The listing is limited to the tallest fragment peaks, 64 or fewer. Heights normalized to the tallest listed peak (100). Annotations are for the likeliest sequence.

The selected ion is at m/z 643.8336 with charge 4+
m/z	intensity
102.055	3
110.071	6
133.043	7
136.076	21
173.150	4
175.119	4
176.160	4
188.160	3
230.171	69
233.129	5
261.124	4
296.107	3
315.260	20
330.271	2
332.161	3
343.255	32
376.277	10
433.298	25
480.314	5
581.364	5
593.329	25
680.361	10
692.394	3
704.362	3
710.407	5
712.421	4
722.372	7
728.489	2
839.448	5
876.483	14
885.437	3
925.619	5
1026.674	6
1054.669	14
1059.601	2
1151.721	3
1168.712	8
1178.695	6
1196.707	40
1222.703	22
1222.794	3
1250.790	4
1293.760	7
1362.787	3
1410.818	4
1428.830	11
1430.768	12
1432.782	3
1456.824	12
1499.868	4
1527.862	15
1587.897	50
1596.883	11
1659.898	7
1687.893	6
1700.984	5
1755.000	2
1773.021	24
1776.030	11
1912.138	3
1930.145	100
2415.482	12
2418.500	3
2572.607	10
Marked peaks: 376.277 y1 +K(tmt), 433.298 y2 +G, 593.329 y3 +C(cam), 722.372 y4 +E, 885.437 y5 +Y, 343.255 b1 +(tmt)-I, 480.314 b2 +H, 581.364 b3 +T, 710.407 b4 +E, 839.448 b5 +E, 1196.707 b6 +K(tmt), 1293.760 b7 +P, 1456.824 b8 +Y, 1527.862 b9 +A, 1687.893 b10 +C(cam), 704.362 y4-18, 692.394 b4-18, 1178.695 b6-18, 315.260 a1, 1168.712 a6, 1428.830 a8, 1499.868 a9, 1659.898 a10, 332.161 internal PYA, 102.055 imm E, 110.071 imm H, 133.043 imm C(cam), 136.076 imm Y, 230.171 tag ion
Ranked matches:
* (tmt)-IHTEEK(tmt)PYAC(cam)YEC(cam)GK(tmt): 99%
PTMs: a TMT 6/10/11-plex tag on the N-terminus, a TMT 6/10/11-plex tag on K6, carbamidomethylation on C10, carbamidomethylation on C13 and a TMT 6/10/11-plex tag on K15 | Elemental formula: C105[13C]12H181N24[15N]3O33S2 | Monoisotopic mass: 2571.3070 Da | Mass error: -0.7 ppm | Intensity explained: 50% | Backbone bonds with an ion: 14 of 14 | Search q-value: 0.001 | Protein match: Zinc finger protein 250 (ZNF250, P15622) | Location: 416-430 | Protein's organism: Homo sapiens | Neutral mass: 2571.305 Da | Order not shown by the fragments: none

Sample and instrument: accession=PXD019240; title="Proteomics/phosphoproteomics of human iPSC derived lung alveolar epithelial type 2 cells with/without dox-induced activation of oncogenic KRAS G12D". Sample origin: Homo sapiens. The sample: strain: iPSC line with NKX2-1 GFP and SFTPC tdTomato reporters; material: iPSC-derived alveolar epithelial type 2 cells; genotype: doxycycline-inducible KRAS G12D in AAVS1; extract: whole proteome; tmt mix: doxycycline vs vehicle. Digestion protease: trypsin. Instrument | Q Exactive HF-X. Processing: isotope clusters collapsed and converted to charge 1; other peaks left as measured.